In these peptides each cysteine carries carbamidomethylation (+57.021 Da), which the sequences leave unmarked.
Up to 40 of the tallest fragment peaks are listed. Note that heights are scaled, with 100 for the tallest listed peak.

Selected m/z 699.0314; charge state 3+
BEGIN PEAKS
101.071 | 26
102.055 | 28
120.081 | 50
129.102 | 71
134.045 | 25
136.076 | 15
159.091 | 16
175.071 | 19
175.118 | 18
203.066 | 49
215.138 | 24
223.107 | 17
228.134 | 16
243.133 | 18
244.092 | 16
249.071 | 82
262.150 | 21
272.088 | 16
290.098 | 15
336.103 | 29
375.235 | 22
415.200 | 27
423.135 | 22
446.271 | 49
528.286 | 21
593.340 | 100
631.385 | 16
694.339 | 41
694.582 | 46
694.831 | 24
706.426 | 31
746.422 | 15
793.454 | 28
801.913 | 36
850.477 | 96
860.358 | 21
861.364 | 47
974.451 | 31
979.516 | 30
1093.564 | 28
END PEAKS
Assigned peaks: 175.118 y1 +R | 262.150 y2 +S | 375.235 y3 +I | 446.271 y4 +A | 593.340 y5 +F | 706.426 y6 +I | 793.454 y7 +S | 850.477 y8 +G | 979.516 y9 +E | 1093.564 y10 +N | 243.133 b2 +LE | 631.385 b5 +KLF | 215.138 a2 | 244.092 DQ internal | 101.071 Imm-Q | 102.055 Imm-E | 120.081 Imm-F
Possible sequences: {"LEKLFDQQNEGSIFAISR": "99%"}
PTMs: none
Formula: C93H147N25O30
Mass error: -1.0 ppm
Share of listed intensity explained: 46%
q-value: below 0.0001
Observed mass: 2094.072 Da
Probable second peptide in the scan: LGPM[+15.9949]IGCDLSSDD/2 at m/z 698.29, with 134.045 y1 | 249.071 y2 | 336.103 y3 | 415.200 b4 | 423.135 y4 | 528.286 b5 | 860.358 b8

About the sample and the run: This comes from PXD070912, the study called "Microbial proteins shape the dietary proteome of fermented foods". Conditions of this sample: material: tempeh; extract: SDS lysate, S-Trap tryptic peptides. Digestion protease: trypsin. Fragmentation: HCD; instrument: Orbitrap Exploris 480.